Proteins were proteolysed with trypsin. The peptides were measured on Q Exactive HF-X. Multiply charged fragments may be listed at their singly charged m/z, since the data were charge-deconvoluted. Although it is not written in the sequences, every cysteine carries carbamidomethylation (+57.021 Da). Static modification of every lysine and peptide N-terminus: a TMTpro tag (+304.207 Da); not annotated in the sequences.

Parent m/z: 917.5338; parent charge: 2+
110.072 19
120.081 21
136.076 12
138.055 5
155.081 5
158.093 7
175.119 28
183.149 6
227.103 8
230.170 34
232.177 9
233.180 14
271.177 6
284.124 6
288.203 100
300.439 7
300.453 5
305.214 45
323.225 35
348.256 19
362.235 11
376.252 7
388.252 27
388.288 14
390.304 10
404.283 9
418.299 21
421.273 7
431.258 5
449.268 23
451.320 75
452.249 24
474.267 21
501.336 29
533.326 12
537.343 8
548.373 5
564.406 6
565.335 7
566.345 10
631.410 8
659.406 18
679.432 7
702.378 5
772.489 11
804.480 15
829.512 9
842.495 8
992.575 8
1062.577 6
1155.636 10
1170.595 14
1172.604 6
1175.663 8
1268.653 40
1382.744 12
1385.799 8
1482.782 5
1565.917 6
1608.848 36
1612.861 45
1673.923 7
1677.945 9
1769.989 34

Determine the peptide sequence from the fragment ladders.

Neutral mass 1833.053 Da (precursor m/z 917.5338, 2+).

y series from the C-terminal end, starting value H2O + H+ (19.018):
y1 451.320: +432.302 = K(+304.21)
y2 566.345: +115.025 = D
y3 679.432: +113.087 = L/I
y4 842.495: +163.063 = Y
y6 1062.577: +220.082 = a gap, perhaps G + Y
y7 1175.663: +113.086 = L/I
y9 1385.799: +210.136 = a gap, perhaps L/I + P
Last y ion to whole peptide (MH+): 448.26 = a gap, perhaps G + S, after taking off the terminal +304.21

Reading from the N-terminal end, the b series starts at a proton (1.007):
b1 362.235: +361.228 = G with the terminal +304.21
b2 449.268: +87.033 = S
b4 659.406: +210.138 = a gap, perhaps L/I + P
b5 772.489: +113.083 = L/I
b6 829.512: +57.023 = G
b7 992.575: +163.063 = Y
b8 1155.636: +163.061 = Y
Whole peptide (MH+, less water) minus the last b ion: 660.41 = a stretch that the mass alone does not identify

Partial sequence: GS(210.138 Da)LGYYLDK. Read L as L or I.

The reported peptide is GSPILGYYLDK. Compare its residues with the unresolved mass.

210.138 = PI (calculated 210.137)
Peptide mass: 1833.053 Da (calculated).

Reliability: very strong
Ion assignments:
- Imm-Y, 136.076
- cleaved tag, 305.214
- b1, 362.235
- a2, 421.273
- b2-18, 431.258
- b2, 449.268
- y1, 451.320
- y2, 566.345
- a4, 631.410
- b4, 659.406
- y3, 679.432
- b5, 772.489
- b6, 829.512
- y4, 842.495
- b7, 992.575
- y6, 1062.577
- b8, 1155.636
- y7, 1175.663
- y9, 1385.799